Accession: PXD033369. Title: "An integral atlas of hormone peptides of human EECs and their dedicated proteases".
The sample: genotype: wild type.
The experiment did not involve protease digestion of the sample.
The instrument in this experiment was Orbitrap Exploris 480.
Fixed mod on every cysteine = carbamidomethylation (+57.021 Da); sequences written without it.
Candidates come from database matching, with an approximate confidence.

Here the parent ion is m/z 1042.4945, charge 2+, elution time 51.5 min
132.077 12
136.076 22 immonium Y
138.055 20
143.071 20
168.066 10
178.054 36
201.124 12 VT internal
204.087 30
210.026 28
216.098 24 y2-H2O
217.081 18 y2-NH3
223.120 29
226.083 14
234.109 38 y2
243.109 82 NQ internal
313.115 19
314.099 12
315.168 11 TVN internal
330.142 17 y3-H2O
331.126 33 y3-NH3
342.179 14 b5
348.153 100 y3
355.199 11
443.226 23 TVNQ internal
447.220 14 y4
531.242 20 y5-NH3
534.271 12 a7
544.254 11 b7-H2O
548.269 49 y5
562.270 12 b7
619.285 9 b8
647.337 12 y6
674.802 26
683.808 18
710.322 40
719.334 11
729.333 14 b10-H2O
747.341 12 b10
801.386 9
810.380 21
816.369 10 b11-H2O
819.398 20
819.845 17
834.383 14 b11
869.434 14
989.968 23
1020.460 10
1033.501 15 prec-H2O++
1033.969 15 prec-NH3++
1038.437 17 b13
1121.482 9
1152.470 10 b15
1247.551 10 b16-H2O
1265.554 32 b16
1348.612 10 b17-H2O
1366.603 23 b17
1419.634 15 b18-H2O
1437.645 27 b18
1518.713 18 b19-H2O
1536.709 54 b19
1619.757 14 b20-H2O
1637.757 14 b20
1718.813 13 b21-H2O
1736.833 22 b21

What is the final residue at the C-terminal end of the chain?
That is serine (S).

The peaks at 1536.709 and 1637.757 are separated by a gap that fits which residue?
That is a gap of 101.048, so it matches threonine (T) (residue mass 101.048).

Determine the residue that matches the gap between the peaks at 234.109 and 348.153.
gap=114.044; residue=asparagine (N); residue mass=114.043

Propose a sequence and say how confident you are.
1. GGLGGGYGGASGM(+15.99)GGITAVTVNQS	99%